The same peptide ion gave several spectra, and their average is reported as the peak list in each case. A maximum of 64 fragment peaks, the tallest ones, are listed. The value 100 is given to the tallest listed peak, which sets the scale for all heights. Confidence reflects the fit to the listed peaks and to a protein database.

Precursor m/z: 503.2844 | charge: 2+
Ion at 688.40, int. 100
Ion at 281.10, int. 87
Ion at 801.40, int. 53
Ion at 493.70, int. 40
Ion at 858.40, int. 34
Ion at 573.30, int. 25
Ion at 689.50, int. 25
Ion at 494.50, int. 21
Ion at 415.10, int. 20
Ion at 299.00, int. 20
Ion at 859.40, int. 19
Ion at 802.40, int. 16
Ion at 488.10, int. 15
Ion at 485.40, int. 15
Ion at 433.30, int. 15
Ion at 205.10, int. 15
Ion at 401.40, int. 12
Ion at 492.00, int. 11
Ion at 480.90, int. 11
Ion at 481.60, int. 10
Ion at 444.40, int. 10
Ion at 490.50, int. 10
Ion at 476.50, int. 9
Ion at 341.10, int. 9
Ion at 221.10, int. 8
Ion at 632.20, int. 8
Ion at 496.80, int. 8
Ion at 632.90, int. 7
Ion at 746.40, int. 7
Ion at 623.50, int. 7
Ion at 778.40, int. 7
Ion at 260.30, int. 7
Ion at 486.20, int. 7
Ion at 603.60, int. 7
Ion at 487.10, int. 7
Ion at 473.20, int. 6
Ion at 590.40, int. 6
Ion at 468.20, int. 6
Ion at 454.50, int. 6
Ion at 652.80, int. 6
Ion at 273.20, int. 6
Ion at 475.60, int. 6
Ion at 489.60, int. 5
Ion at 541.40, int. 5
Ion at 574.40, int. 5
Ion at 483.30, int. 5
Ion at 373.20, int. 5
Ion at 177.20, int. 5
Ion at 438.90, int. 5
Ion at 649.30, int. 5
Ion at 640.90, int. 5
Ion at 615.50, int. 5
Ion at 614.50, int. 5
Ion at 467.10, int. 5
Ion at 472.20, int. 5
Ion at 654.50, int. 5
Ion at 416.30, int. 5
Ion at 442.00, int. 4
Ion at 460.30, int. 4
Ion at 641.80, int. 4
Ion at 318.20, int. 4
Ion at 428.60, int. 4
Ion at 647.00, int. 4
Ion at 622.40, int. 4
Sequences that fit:
#1 FGIDEAIIK	99%
Elemental formula: C47H76N10O14
Theoretical neutral mass: 1004.5542 Da
Matched intensity: 43%
Bond coverage: 7 of 8
Organism: Schizosaccharomyces pombe
Residues the ladder does not order: I8-K9
Annotated peaks:
m/z 205.10: b2
m/z 260.30: y2
m/z 318.20: b3
m/z 373.20: y3
m/z 401.40: y7^2+
m/z 415.10: b4-H2O
m/z 416.30: b4-H2O iso1
m/z 433.30: b4
m/z 444.40: y4
m/z 573.30: y5
m/z 574.40: y5 iso1
m/z 688.40: y6
m/z 689.50: y6 iso1
m/z 746.40: b7
m/z 801.40: y7
m/z 802.40: y7 iso1
m/z 858.40: y8

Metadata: In terms of species, the sample is from Schizosaccharomyces pombe. Fragmented by CID. Low-resolution MS/MS; allow 0.5 m/z on fragment masses.